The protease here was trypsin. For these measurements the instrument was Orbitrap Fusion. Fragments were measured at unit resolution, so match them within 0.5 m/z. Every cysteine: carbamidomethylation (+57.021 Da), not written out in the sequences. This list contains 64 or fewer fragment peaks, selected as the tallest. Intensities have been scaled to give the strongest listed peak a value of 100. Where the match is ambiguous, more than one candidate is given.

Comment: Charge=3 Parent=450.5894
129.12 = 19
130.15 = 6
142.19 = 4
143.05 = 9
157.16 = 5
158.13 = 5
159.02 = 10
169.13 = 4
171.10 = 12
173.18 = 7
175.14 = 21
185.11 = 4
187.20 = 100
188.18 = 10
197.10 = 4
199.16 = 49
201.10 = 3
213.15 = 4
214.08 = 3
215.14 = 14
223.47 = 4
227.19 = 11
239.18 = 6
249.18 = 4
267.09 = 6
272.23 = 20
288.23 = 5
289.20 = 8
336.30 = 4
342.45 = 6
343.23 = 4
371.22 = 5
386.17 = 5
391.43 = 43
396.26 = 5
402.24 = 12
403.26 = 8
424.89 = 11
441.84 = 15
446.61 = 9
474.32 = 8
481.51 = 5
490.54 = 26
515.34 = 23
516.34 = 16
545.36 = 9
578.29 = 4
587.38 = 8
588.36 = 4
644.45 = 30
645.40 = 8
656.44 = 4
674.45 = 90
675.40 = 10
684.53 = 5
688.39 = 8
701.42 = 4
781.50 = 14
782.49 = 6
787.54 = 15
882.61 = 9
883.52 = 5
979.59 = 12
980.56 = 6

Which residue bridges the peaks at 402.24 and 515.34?
Here the gap is 113.10, a match for leucine or isoleucine (L/I) with its residue mass of 113.08.

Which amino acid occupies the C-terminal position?
The residue is arginine (R).

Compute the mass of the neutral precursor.
Using (m/z − 1.00728) × 3, the mass is 1348.746 Da.

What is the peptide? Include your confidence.
TLGVPTHELLGGR, near certain

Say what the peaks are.
175.14: y(1), 289.20: y(3), 402.24: y(4), 515.34: y(5), 644.45: y(6), 781.50: y(7), 391.43: y(7)²⁺, 882.61: y(8), 441.84: y(8)²⁺, 979.59: y(9), 490.54: y(9)²⁺, 215.14: b(2), 272.23: b(3), 371.22: b(4), 157.16: y(1)-H2O, 158.13: y(1)-NH3, 197.10: b(2)-H2O, 688.39: b(7)-H2O, 187.20: a(2), 645.40: y(6) isotope, 782.49: y(7) isotope, 883.52: y(8) isotope, 980.56: y(9) isotope

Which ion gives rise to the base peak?
mz=187.20; ion=a(2); description=the first 2 residues (TL), charge 1+, minus CO